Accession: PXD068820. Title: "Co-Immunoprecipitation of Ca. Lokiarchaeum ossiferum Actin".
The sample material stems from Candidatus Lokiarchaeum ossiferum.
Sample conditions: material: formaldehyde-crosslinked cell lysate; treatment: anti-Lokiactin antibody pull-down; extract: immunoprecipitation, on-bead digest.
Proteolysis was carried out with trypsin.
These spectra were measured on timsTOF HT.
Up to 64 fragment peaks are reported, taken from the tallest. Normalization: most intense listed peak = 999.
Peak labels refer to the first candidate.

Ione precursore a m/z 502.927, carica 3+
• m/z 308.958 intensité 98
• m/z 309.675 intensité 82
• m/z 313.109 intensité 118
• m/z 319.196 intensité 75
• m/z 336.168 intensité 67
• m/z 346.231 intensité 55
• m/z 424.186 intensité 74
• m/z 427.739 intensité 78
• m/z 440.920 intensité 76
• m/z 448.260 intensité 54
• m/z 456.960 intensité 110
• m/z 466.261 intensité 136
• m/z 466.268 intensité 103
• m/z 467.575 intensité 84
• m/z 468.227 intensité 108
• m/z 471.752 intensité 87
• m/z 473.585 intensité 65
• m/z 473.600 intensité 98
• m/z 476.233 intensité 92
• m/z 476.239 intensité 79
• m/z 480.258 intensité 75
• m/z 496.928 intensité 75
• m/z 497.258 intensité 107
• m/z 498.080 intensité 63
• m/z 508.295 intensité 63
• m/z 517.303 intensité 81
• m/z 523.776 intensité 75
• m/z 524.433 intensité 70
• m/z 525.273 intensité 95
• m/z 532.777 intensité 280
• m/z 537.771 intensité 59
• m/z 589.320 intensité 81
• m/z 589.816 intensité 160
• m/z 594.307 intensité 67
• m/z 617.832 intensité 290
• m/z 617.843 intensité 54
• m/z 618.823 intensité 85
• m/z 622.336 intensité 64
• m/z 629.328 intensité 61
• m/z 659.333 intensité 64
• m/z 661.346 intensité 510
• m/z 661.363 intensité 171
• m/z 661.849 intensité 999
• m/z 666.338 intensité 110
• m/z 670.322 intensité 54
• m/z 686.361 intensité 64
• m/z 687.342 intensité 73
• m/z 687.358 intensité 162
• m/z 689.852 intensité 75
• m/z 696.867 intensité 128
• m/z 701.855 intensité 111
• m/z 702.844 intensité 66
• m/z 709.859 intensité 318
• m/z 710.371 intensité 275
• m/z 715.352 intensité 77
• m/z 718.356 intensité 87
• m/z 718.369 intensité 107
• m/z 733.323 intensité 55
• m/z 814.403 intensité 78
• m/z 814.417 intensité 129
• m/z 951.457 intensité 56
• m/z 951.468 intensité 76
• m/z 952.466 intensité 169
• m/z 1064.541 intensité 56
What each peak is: y3 +TAK 319.196, y4 +F 466.268, y5 +Y 629.328, y7 +QG 814.403, y8 +H 951.468, y8^2+ 476.239, y9 +I 1064.541, y9^2+ 532.777, y10^2+ +I 589.320, y11^2+ +G 617.832, y12^2+ +S 661.346, y13^2+ +N 718.369, y4-H2O 448.260, y9-H2O^2+ 523.776, y13-NH3^2+ 709.859, b4-NH3 313.109, precursor-H2O^3+ 496.928, precursor-NH3^3+ 497.258
Top hit: ANSGIIHQGYFTAK (very strong)
PTMs: none
Formula: C68H103N19O20
Theoretical neutral mass: 1505.7627 Da
Intensity explained: 33%
Bond coverage: 10 of 13
Protein match: L-2-hydroxyglutarate dehydrogenase (NEF87_004179, A0ABY6HZL7)
Protein's organism: Candidatus Lokiarchaeum
Precursor neutral mass: 1505.759 Da
Residues whose order the peaks leave open: Q8-G9, T12-K14